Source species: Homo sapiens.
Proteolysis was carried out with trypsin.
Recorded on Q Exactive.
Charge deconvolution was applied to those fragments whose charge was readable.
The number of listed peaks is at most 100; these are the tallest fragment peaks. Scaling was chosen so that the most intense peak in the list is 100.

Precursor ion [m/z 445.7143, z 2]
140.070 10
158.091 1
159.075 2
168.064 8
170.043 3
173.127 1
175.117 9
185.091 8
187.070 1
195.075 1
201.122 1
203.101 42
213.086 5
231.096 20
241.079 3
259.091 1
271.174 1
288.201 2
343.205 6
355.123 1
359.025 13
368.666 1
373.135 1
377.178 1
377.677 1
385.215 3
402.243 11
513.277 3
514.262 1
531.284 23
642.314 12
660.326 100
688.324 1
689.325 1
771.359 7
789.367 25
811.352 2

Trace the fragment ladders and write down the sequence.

The neutral mass calculated from the precursor m/z 445.7143 and charge 2+ is 889.414 Da.

The y ladder begins at 19.018 (water plus a proton) and is read from the C-terminus:
y1 175.117: +156.099 = R
y2 288.201: +113.084 = L/I
y3 402.243: +114.042 = N
y4 531.284: +129.041 = E
y5 660.326: +129.042 = E
y6 789.367: +129.041 = E
Delta (MH+ - last y): 101.05 = T

Matched peptide: TEEENLR. Calculated mass: 889.414 Da. Note that the steps do not separate L from I.

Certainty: near certain
Matched peaks:
ion	m/z
y1-17	158.091
y1	175.117
a2	203.101
b2-18	213.086
b2	231.096
int. EE-18	241.079
int. EE	259.091
y2-17	271.174
y2	288.201
int. EEN-18	355.123
int. EEN	373.135
y3-17	385.215
y3	402.243
y4-18	513.277
y4-17	514.262
y4	531.284
y5-18	642.314
y5	660.326
y6-18	771.359
y6	789.367